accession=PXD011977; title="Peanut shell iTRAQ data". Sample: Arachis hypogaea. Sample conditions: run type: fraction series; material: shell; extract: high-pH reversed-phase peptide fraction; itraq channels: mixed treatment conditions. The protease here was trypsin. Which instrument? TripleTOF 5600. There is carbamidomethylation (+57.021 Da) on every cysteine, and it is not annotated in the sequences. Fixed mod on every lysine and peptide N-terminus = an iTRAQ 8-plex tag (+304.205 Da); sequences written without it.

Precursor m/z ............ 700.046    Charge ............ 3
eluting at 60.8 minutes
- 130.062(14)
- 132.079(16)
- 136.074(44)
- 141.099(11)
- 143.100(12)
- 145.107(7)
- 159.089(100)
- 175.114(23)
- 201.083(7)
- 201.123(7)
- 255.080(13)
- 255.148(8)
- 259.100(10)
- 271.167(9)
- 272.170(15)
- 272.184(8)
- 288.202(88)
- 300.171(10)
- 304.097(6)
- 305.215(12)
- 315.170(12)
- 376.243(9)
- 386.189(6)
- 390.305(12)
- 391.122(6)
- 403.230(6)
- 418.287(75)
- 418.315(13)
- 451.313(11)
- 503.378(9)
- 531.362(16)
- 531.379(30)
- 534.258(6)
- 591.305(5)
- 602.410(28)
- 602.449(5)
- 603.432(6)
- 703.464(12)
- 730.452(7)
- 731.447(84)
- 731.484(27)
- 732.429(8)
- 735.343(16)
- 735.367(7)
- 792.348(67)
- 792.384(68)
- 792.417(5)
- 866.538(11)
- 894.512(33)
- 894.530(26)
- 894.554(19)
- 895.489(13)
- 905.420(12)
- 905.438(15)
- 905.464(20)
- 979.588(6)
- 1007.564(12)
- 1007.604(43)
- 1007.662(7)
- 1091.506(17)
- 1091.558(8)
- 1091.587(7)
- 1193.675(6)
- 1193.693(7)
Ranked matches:
- IIAEYIWIGGSGMDIR (prob. 0.99)
Mods: only the fixed ones | Theoretical neutral mass: 2097.1236 Da | Bond coverage: 9 of 15 | Observed mass: 2097.116 Da | Residues the ladder does not order: I1-I2, I8-G9, G10-M13, I15-R16
What each peak is: 136.074 -> imm. Y; 159.089 -> imm. W; 288.202 -> y2; 300.171 -> int. IW; 304.097 -> int. GMD; 390.305 -> a1; 403.230 -> y3; 503.378 -> a2; 531.379 -> b2; 602.410 -> b3; 703.464 -> a4; 731.447 -> b4; 735.343 -> y7; 894.530 -> b5; 905.438 -> y9; 1007.604 -> b6; 1193.693 -> b7